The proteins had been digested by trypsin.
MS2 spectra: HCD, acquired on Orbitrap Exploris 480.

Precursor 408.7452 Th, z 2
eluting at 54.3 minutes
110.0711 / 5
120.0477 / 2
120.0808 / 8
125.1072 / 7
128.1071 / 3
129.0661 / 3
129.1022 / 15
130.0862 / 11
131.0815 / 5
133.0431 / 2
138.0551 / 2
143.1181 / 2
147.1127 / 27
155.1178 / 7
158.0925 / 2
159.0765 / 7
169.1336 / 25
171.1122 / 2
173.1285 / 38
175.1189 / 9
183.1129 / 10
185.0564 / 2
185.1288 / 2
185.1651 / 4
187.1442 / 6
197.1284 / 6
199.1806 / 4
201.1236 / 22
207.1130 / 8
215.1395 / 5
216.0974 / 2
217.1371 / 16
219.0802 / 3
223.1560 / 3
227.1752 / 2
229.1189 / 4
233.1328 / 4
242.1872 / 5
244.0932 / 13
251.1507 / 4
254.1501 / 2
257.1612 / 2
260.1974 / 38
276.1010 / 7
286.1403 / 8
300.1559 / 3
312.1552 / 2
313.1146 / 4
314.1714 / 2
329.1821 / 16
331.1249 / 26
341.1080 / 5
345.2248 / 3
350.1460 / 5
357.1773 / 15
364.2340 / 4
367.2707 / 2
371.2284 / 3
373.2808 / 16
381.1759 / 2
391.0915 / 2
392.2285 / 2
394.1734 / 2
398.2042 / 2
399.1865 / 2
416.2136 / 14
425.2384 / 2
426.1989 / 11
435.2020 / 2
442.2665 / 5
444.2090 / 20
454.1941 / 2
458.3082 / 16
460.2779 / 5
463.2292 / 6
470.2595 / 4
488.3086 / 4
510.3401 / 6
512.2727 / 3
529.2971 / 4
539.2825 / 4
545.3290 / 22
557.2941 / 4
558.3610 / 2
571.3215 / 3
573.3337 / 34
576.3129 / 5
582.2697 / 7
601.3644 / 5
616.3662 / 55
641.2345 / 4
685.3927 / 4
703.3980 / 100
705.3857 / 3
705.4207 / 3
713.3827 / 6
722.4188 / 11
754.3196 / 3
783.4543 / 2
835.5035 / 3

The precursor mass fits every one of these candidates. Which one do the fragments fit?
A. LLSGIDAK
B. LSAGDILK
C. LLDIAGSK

The peptide is LSAGDILK (B). Ion matches (b and y): 4 for A, 11 for B and 3 for C.

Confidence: 99%
Annotated peaks:
* 703.3980 = y7
* 616.3662 = y6
* 173.1285 = a2
* 260.1974 = y2
* 147.1127 = y1
* 331.1249 = internal SAGD
* 545.3290 = y5
* 201.1236 = b2
* 444.2090 = b5
* 373.2808 = y3
* 329.1821 = b4
* 357.1773 = internal AGDI
* 129.1022 = y1-H2O
* 416.2136 = a5
* 244.0932 = internal AGD
* 130.0862 = y1-NH3
* 426.1989 = b5-H2O
* 183.1129 = b2-H2O
* 286.1403 = internal GDI
* 159.0765 = internal SA
* 131.0815 = internal SA-CO
* 242.1872 = y2-H2O
* 229.1189 = internal DI
* 199.1806 = internal IL-CO
* 685.3927 = y7-H2O
* 557.2941 = b6
* 529.2971 = a6
* 539.2825 = b6-H2O
* 488.3086 = y4
* 129.0661 = internal AG
* 254.1501 = b3-H2O
* 227.1752 = internal IL
* 216.0974 = internal SAG